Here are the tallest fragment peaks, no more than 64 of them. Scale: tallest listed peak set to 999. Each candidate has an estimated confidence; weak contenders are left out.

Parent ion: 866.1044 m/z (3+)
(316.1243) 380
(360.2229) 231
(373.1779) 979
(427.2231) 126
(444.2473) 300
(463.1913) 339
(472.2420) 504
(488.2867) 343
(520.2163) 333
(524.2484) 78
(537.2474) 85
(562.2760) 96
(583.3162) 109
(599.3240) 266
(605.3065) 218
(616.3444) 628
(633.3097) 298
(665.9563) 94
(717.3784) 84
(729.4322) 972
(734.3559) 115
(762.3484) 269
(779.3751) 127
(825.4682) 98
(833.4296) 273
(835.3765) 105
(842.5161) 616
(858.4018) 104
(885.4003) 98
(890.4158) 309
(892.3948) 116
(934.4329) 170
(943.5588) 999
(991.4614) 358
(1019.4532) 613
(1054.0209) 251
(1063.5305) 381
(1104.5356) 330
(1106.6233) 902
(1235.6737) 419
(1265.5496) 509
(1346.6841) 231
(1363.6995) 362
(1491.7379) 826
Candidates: {"VSGEVPW(+31.99)FGIEQEYTLLQQNVK": 0.85, "anything else": 0.15}
PTMs: dioxidation on W7
Molecular formula: C118H178N28O38
Precursor error: +2.2 ppm
Cleavages seen: 14 of 21
Neutral mass: 2595.291 Da
Order not shown by the fragments: V1-E4, P6-F8, N20-K22
Fragment annotation: 943.5588 = y8, 373.1779 = b4, 729.4322 = y6, 1106.6233 = y9, 616.3444 = y5, 842.5161 = y7, 472.2420 = b5, 1235.6737 = y10, 1363.6995 = y11, 991.4614 = b9, 488.2867 = y4, 1104.5356 = b10, 444.2473 = a5, 633.3097 = internal PW(+31.99)FGI, 762.3484 = internal PW(+31.99)FGIE, 599.3240 = y5-NH3, 1054.0209 = y17-H2O++, 1346.6841 = y11-NH3, 360.2229 = y3, 934.4329 = b8, 825.4682 = y7-NH3

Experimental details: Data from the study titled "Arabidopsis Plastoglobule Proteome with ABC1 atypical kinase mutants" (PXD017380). organism=Arabidopsis thaliana. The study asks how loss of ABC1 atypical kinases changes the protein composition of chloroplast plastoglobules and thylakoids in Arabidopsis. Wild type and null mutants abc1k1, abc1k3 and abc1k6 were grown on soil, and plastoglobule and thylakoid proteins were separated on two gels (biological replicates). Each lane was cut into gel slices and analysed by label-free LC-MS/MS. Sample conditions: strain: Col-0; time: 2.5 weeks growth; medium: soil, 16 hour photoperiod. For digestion, trypsin was used. The peptides were measured on Q Exactive.